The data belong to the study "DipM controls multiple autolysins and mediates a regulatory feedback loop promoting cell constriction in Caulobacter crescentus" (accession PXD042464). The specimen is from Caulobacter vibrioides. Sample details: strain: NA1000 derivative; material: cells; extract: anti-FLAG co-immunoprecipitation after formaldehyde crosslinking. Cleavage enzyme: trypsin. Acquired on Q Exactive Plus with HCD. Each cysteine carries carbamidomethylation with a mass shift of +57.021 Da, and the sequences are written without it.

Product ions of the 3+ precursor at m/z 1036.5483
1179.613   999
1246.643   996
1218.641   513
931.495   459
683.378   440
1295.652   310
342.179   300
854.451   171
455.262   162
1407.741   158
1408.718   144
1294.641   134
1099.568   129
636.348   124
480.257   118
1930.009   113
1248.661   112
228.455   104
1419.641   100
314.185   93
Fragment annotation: 342.179 internal FPP; 455.262 internal PPFL; 480.257 y4; 636.348 y6; 683.378 internal PPFLID; 854.451 y8; 931.495 y17++; 1099.568 b11; 1179.613 y11; 1218.641 a12; 1246.643 b12; 1294.641 y12
Matches:
1) RLISDVTAEGGFPPFLIDPIDFAGVYAAR: highly likely
Error: +3.3 ppm
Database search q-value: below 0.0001
Organism: Caulobacter vibrioides
Order taken from the database: R1-G11, P13-I17, P19-D21, F22-A23, G24-V25, Y26-R29